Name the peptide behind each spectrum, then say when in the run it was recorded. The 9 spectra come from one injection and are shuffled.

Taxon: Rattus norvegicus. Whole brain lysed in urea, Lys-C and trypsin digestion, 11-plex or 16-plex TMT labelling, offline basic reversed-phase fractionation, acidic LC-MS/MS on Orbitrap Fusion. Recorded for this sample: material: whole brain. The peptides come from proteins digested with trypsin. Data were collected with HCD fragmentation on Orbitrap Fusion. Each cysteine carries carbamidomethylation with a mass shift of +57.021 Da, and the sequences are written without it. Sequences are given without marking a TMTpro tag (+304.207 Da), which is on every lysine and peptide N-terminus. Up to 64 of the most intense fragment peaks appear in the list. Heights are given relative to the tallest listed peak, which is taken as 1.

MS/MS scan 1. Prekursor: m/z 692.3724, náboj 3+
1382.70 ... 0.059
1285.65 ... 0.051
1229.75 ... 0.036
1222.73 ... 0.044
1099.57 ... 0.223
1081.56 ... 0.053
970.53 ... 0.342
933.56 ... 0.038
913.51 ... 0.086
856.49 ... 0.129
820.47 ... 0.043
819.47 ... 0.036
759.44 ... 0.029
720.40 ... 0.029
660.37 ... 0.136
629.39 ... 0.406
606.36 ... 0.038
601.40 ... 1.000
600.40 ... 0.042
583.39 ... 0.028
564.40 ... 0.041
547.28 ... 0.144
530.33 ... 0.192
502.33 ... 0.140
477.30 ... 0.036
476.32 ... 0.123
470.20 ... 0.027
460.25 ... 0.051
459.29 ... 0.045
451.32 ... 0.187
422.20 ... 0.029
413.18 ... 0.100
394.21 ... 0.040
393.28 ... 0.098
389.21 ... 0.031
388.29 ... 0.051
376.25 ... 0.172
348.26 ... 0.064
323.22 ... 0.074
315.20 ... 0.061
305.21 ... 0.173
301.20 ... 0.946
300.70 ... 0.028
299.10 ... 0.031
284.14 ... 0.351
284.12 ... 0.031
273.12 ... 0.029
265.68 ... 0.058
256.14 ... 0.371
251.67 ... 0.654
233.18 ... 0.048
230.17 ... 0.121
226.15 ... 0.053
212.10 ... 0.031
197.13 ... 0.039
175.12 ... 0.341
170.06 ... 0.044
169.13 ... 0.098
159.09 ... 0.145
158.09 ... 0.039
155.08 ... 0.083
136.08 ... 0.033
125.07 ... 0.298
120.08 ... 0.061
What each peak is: y(1) = 175.12; y(3) = 389.21; y(4) = 460.25; y(5) = 547.28; y(6) = 660.37; y(7) = 759.44; y(8) = 856.49; y(9) = 913.51; y(10) = 970.53; y(11) = 1099.57; y(12) = 1285.65; y(13) = 1382.70; b(1) = 376.25; y(1)-NH3 = 158.09; y(2)-NH3 = 273.12; y(11)-H2O = 1081.56; b(2)-CH4SO = 459.29; b(3)-CH4SO = 530.33; b(4)-CH4SO = 629.39; a(1) = 348.26; internal-GGP = 212.10; internal-PWE = 413.18; internal-PWEG = 470.20; imm W = 159.09; intact tag = 305.21
Putative peptide: AM(+15.99)AVPWEGGPVLSAVDR (prob. 90%)
Recorded at 55.9 min

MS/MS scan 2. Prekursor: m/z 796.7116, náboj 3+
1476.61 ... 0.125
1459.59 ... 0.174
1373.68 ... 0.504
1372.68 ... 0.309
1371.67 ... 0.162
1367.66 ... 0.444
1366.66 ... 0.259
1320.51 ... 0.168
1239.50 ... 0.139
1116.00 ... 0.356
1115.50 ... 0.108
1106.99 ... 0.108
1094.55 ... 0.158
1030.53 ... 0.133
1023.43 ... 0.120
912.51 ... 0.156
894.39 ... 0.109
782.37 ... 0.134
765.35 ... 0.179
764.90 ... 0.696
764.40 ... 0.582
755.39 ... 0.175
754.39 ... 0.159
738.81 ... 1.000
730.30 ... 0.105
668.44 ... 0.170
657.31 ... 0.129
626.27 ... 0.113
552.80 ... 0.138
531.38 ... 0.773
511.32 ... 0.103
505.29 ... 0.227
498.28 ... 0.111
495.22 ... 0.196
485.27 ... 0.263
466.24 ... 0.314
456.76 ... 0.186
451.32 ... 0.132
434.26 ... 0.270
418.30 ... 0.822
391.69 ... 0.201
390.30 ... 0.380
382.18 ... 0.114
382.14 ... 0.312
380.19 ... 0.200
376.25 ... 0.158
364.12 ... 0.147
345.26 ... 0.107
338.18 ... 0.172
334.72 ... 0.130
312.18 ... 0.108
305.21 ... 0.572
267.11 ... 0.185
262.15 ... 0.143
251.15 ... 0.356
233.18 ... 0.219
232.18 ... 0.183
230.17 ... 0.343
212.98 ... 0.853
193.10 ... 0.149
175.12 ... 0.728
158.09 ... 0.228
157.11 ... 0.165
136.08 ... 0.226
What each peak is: y(1) = 175.12; y(2) = 338.18; y(3) = 466.24; y(5) = 782.37; y(5)(2+) = 391.69; y(11) = 1476.61; y(11)(2+) = 738.81; b(1) = 418.30; b(2) = 531.38; b(3) = 668.44; b(3)(2+) = 334.72; b(5) = 912.51; b(5)(2+) = 456.76; b(6)(2+) = 485.27; y(1)-H2O = 157.11; y(1)-NH3 = 158.09; y(5)-NH3 = 765.35; y(6)-NH3 = 894.39; y(7)-NH3 = 1023.43; y(9)-NH3 = 1239.50; y(11)-NH3 = 1459.59; y(11)-NH3(2+) = 730.30; a(1) = 390.30; internal-IH = 251.15; internal-HE = 267.11; internal-HED-H2O = 364.12; internal-IHE = 380.19; internal-HED = 382.14; internal-IHED = 495.22; imm Y = 136.08; intact tag = 305.21
Putative peptide: IIHEDGYSEEECRQYR (prob. 99%)
Recorded at 20.3 min

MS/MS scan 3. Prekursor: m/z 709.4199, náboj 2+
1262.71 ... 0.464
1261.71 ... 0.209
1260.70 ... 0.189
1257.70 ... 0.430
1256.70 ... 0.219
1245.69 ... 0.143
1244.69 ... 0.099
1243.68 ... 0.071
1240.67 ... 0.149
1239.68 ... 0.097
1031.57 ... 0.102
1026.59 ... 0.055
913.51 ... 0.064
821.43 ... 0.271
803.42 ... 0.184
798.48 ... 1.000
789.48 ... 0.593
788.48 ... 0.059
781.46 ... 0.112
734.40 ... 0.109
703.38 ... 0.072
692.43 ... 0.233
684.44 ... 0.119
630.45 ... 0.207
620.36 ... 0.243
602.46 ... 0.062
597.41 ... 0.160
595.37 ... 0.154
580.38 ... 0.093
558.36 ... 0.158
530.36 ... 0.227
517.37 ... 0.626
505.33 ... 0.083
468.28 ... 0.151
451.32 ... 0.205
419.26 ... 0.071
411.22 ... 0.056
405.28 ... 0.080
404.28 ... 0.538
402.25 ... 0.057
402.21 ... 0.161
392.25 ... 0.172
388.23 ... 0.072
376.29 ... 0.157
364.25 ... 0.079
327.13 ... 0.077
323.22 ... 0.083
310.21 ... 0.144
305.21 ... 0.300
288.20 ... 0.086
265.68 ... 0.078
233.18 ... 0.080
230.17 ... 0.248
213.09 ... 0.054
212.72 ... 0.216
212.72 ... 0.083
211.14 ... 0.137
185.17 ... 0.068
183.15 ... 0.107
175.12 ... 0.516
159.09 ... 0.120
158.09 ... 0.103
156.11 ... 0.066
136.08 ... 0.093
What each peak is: y(1) = 175.12; y(2) = 288.20; y(5) = 597.41; y(6) = 684.44; y(7) = 798.48; y(8) = 913.51; y(9) = 1026.59; b(1) = 392.25; b(2) = 505.33; b(3) = 620.36; b(4) = 734.40; b(5) = 821.43; b(7) = 1031.57; y(1)-NH3 = 158.09; y(5)-NH3 = 580.38; y(7)-NH3 = 781.46; b(5)-H2O = 803.42; a(1) = 364.25; internal-PLV = 310.21; intact tag = 305.21
Putative peptide: SLDNSPLVIR (prob. 99%)
Recorded at 49.6 min

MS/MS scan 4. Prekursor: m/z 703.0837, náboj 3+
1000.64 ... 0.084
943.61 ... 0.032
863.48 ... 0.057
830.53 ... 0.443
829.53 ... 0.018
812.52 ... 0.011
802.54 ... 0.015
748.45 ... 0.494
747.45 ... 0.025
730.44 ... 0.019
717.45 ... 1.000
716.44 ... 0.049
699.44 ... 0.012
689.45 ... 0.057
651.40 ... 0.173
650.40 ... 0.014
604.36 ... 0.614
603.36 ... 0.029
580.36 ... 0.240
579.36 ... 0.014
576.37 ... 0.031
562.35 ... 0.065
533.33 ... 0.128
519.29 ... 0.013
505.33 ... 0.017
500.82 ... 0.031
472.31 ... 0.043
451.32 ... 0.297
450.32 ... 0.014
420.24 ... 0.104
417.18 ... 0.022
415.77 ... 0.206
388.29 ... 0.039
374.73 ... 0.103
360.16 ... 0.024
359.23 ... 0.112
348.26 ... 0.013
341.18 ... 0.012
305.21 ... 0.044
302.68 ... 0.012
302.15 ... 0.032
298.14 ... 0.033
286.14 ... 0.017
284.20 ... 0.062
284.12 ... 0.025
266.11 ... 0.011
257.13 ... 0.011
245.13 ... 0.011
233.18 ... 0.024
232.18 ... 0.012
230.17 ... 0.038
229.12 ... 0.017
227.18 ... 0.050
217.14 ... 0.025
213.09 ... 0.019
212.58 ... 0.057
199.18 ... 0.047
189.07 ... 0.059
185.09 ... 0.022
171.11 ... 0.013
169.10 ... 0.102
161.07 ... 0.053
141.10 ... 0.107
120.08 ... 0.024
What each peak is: y(1) = 451.32; y(2) = 580.36; y(3) = 651.40; y(4) = 748.45; y(4)(2+) = 374.73; y(5) = 863.48; b(1) = 420.24; b(2) = 533.33; b(3) = 604.36; b(4) = 717.45; b(5) = 830.53; b(6) = 943.61; b(7) = 1000.64; y(2)-H2O = 562.35; y(4)-H2O = 730.44; b(4)-H2O = 699.44; b(5)-H2O = 812.52; a(2) = 505.33; a(3) = 576.37; a(4) = 689.45; a(5) = 802.54; internal-PA-CO = 141.10; internal-GM-CO = 161.07; internal-PA = 169.10; internal-LG = 171.11; internal-DP-CO = 185.09; internal-GM = 189.07; internal-IL-CO = 199.18; internal-DP = 213.09; internal-ML-CO = 217.14; internal-IL = 227.18; internal-LD = 229.12; internal-ML = 245.13; internal-DPA = 284.12; internal-LLG = 284.20; internal-PAE = 298.14; internal-LGM = 302.15; internal-MLD = 360.16; internal-GMLD = 417.18; intact tag = 305.21
Putative peptide: DLAILLGMLDPAEK (prob. 99%)
Recorded at 87.3 min

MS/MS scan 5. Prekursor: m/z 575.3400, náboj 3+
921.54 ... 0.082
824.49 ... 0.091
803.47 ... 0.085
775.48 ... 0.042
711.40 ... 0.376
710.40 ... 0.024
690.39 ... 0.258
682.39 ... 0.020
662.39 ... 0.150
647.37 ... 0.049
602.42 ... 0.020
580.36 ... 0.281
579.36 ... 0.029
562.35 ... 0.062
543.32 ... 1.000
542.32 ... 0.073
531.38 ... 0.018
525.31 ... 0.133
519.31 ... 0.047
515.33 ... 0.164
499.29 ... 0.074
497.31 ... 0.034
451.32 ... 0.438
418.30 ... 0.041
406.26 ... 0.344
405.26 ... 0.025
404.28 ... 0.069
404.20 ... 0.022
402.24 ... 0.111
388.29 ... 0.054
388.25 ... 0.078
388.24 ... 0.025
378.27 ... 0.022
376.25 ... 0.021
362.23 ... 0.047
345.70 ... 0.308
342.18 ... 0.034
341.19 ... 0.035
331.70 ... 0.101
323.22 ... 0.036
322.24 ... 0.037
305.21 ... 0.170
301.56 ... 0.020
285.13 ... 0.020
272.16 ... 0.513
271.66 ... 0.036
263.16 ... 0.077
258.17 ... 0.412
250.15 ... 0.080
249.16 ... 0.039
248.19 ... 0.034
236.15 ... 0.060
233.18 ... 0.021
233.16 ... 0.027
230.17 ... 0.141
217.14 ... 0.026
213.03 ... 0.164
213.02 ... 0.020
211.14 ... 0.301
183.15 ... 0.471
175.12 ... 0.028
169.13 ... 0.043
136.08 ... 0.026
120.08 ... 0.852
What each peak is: y(1) = 451.32; y(2) = 580.36; y(3) = 711.40; y(4) = 824.49; y(5) = 921.54; b(1) = 406.26; b(2) = 543.32; b(2)(2+) = 272.16; b(3) = 690.39; b(3)(2+) = 345.70; b(4) = 803.47; b(4)(2+) = 402.24; y(2)-H2O = 562.35; b(2)-H2O = 525.31; b(2)-H2O(2+) = 263.16; a(1) = 378.27; a(2) = 515.33; a(3) = 662.39; a(4) = 775.48; internal-LP-CO = 183.15; internal-LP = 211.14; internal-HF = 285.13; internal-PLM = 342.18; imm F = 120.08; intact tag = 305.21
Putative peptide: THFLPLMEK (prob. 99%)
Recorded at 58.9 min

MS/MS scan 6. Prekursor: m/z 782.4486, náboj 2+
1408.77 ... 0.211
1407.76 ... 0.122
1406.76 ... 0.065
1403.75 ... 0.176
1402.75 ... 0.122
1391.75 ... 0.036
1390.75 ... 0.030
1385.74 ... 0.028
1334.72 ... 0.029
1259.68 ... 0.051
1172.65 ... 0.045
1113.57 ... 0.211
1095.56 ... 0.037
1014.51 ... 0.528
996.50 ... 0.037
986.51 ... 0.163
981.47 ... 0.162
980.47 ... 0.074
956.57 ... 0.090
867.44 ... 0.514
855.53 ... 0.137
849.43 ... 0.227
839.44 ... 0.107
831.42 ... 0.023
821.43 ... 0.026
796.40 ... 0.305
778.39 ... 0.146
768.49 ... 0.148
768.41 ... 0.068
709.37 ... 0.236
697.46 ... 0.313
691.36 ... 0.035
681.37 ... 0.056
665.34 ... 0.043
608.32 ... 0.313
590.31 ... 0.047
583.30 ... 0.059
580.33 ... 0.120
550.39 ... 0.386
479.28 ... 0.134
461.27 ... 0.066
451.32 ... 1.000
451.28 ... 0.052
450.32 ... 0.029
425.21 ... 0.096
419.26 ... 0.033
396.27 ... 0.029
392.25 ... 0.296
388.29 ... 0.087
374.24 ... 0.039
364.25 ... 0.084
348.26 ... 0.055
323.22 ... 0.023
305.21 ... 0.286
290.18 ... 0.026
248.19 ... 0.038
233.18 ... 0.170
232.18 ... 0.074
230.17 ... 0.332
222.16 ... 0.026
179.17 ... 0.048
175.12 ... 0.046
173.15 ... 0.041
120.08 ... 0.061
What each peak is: y(1) = 451.32; y(2) = 550.39; y(3) = 697.46; y(4) = 768.49; y(5) = 855.53; y(6) = 956.57; y(8) = 1172.65; b(1) = 392.25; b(2) = 479.28; b(3) = 608.32; b(4) = 709.37; b(5) = 796.40; b(6) = 867.44; b(7) = 1014.51; b(8) = 1113.57; y(5)-H2O(2+) = 419.26; b(2)-H2O = 461.27; b(3)-H2O = 590.31; b(4)-H2O = 691.36; b(5)-H2O = 778.39; b(6)-H2O = 849.43; b(7)-H2O = 996.50; b(8)-H2O = 1095.56; a(1) = 364.25; a(2) = 451.28; a(3) = 580.33; a(4) = 681.37; a(5) = 768.41; a(6) = 839.44; a(7) = 986.51; imm F = 120.08; intact tag = 305.21
Putative peptide: SSETSAFVK (prob. 99%)
Recorded at 34.1 min

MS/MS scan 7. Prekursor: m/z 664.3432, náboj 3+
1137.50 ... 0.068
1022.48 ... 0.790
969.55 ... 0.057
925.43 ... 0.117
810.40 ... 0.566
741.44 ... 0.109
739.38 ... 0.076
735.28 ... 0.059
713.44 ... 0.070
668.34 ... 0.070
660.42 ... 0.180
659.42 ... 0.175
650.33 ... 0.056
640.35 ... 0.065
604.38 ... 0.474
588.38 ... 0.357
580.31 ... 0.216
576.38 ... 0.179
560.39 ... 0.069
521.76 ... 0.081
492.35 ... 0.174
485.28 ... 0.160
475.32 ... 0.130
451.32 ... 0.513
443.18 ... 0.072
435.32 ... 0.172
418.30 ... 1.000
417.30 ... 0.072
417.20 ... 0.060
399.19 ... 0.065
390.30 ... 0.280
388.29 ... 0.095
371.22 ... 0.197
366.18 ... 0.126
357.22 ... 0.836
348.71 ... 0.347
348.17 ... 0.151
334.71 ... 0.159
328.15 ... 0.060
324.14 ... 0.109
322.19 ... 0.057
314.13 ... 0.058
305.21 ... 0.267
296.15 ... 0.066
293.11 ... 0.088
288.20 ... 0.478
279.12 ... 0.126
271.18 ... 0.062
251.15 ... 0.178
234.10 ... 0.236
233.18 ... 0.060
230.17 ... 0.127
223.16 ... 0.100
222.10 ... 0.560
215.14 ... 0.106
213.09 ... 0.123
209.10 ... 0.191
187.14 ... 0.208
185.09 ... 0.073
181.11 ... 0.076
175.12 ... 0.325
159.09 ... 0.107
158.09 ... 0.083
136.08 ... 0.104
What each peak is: y(1) = 175.12; y(2) = 288.20; y(4) = 580.31; y(6) = 810.40; y(7) = 925.43; y(8) = 1022.48; y(9) = 1137.50; b(1) = 418.30; b(2) = 604.38; b(3) = 741.44; b(3)(2+) = 371.22; b(5) = 969.55; b(5)(2+) = 485.28; y(1)-NH3 = 158.09; y(2)-NH3 = 271.18; a(1) = 390.30; a(2) = 576.38; a(3) = 713.44; internal-DP-CO = 185.09; internal-DP = 213.09; internal-HL-CO = 223.16; internal-HL = 251.15; internal-EY = 293.11; internal-WH-CO = 296.15; internal-PDT = 314.13; internal-WH = 324.14; internal-HLD = 366.18; internal-PDTE = 443.18; internal-PDTEYE = 735.28; imm Y = 136.08; imm W = 159.09; intact tag = 305.21
Putative peptide: LWHLDPDTEYEIR (prob. 99%)
Recorded at 62.6 min

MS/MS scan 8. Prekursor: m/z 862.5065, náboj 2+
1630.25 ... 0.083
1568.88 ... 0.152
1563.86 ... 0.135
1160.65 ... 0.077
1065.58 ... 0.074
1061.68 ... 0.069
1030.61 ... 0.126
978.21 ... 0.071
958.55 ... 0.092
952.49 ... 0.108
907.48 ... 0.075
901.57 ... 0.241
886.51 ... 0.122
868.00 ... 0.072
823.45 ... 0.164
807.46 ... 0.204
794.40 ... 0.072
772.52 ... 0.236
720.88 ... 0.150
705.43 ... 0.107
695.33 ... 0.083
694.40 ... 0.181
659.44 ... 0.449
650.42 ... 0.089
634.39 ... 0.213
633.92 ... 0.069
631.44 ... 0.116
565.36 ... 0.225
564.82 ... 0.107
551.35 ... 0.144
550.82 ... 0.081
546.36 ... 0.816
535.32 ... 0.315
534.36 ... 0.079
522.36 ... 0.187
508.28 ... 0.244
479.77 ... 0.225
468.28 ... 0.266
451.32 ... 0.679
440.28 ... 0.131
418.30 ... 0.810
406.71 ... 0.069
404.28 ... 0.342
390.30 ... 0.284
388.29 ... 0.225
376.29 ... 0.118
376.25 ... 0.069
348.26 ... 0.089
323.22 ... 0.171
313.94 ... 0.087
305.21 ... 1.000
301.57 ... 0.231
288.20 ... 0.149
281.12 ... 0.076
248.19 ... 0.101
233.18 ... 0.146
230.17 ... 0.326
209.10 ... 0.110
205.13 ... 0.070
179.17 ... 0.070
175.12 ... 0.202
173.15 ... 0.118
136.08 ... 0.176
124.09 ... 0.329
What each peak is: y(1) = 451.32; y(2) = 565.36; y(3) = 694.40; y(4) = 823.45; y(5) = 952.49; y(6) = 1065.58; b(1) = 418.30; b(2) = 546.36; b(3) = 659.44; b(4) = 772.52; b(5) = 901.57; b(6) = 1030.61; y(7)-H2O = 1160.65; a(1) = 390.30; a(3) = 631.44; intact tag = 305.21
Putative peptide: LQLLEEENK (prob. 99%)
Recorded at 60.0 min

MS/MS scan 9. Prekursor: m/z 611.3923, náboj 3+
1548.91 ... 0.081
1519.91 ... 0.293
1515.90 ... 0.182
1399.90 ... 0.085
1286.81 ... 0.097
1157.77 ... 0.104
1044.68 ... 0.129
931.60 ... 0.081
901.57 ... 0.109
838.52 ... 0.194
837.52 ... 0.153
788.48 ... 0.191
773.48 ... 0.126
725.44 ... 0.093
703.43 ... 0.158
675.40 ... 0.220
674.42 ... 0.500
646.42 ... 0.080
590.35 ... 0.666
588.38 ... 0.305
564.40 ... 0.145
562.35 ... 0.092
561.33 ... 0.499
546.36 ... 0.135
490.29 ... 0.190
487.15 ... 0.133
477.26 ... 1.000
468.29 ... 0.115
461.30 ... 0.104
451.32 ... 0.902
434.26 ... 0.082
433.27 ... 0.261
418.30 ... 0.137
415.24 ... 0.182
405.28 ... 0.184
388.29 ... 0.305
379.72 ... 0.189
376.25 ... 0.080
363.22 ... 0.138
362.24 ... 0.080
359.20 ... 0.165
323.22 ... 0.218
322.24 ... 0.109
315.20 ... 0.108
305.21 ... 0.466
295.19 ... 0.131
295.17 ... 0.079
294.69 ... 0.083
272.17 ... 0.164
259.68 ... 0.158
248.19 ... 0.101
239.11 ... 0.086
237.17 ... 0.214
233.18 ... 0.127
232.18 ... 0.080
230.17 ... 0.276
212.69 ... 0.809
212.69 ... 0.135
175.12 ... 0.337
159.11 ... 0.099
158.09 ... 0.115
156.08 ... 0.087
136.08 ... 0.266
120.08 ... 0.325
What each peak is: y(1) = 175.12; y(2) = 272.17; y(5) = 931.60; y(6) = 1044.68; y(7) = 1157.77; y(8) = 1286.81; y(9) = 1399.90; b(1) = 433.27; b(2) = 546.36; b(3) = 675.40; b(4) = 788.48; b(5) = 901.57; y(1)-NH3 = 158.09; a(1) = 405.28; intact tag = 305.21
Putative peptide: QLELILNKPR (prob. 99%)
Recorded at 59.4 min